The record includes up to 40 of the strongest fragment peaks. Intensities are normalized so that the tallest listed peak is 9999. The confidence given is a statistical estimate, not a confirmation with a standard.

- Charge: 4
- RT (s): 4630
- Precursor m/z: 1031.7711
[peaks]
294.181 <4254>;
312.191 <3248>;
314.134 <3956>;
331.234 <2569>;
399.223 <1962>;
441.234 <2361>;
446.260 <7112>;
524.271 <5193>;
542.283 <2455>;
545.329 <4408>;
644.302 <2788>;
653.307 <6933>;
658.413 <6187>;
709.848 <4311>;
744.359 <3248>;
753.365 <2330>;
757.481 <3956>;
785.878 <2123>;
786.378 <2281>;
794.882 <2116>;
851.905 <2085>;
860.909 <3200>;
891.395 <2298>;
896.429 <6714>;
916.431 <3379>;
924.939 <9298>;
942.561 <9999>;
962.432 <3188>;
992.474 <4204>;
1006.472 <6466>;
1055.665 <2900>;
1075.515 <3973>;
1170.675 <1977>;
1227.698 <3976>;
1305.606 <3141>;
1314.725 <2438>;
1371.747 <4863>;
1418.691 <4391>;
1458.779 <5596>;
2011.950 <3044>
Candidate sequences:
1) ISEETHH(+57.02)ALTELSTNAGYPITETLSGSGDLGQVLVDAIK, probability 25%
2) ISEETH(+57.02)HALTELSTNAGYPITETLSGSGDLGQVLVDAIK, probability 25%
3) (+57.02)-ISEETHHALTELSTNAGYPITETLSGSGDLGQVLVDAIK, probability 10%
4) none of these, probability 40%
The peaks do not settle the modification site.
What each peak is (first sequence): y3 331.234; y4 446.260; y5 545.329; y6 658.413; y7 757.481; y9 942.561; y11 1170.675; y12 1227.698; y13 1314.725; y14 1371.747; y15 1458.779; b7 891.395; b8 962.432; b9 1075.515; b11 1305.606; b11++ 653.307; b12 1418.691; b12++ 709.848; b13++ 753.365; b15++ 860.909; b16++ 896.429; b17++ 924.939; b18 2011.950; b18++ 1006.472; b11-H2O++ 644.302; b13-H2O++ 744.359; b14-H2O++ 794.882; b15-H2O++ 851.905; b17-NH3++ 916.431; internal-PIT-H2O 294.181; internal-PIT 312.191; internal-LVDA 399.223; internal-PITE 441.234; internal-PITET 542.283

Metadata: The sample was obtained from Escherichia coli. Enzymatic digestion was performed using trypsin. MS instrument: Q Exactive | fragmentation: HCD.